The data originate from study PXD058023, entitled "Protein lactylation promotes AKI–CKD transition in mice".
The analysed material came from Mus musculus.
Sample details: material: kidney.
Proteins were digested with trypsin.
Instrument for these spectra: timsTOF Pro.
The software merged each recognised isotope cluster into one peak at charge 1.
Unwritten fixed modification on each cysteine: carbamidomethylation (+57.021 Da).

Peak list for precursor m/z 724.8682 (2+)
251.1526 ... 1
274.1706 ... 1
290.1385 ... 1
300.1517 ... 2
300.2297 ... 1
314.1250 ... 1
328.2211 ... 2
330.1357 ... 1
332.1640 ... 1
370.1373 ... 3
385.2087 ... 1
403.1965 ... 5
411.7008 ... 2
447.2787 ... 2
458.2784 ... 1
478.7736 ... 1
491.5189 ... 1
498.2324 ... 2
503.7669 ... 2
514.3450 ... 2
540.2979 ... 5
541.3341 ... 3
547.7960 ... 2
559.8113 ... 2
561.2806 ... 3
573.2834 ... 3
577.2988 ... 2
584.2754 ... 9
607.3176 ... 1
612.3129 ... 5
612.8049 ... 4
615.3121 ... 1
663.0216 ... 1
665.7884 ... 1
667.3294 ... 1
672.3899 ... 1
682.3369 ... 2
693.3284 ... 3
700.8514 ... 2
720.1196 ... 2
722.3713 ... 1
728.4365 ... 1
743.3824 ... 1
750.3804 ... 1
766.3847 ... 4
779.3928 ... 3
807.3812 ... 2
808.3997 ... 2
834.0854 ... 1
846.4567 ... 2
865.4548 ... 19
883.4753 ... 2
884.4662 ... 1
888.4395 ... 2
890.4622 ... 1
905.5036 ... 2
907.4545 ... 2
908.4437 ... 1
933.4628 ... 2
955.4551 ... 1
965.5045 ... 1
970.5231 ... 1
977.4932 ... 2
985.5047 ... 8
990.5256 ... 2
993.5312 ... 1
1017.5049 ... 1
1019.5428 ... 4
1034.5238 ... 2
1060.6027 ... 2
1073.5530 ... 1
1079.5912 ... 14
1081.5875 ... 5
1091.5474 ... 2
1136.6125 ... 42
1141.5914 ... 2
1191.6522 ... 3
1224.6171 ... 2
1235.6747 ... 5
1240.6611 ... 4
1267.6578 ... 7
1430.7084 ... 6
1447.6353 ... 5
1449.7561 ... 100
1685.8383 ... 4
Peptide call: IHPVSTMVK(hib)GMY (0.90)
Mods: hydroxyisobutyrylation on K9
Molecular formula: C65H105N15O18S2
Precursor mass error: +1.0 ppm
Intensity explained: 30%
Bonds covered: 7 of 11
Source protein: L-lactate dehydrogenase B chain (Ldhb, P16125)
Measured neutral mass: 1447.722 Da
Annotated peaks: y3+ 370.1373 | y4+ 584.2754 | b2+ 251.1526 | b4+ 447.2787 | b7+ 766.3847 | b8+ 865.4548 | b9+ 1079.5912 | b9++ 540.2979 | b10+ 1136.6125 | b11+ 1267.6578 | b10-H2O++ 559.8113 | internal TMV 332.1640 | internal PVST 385.2087 | internal PVSTMV 615.3121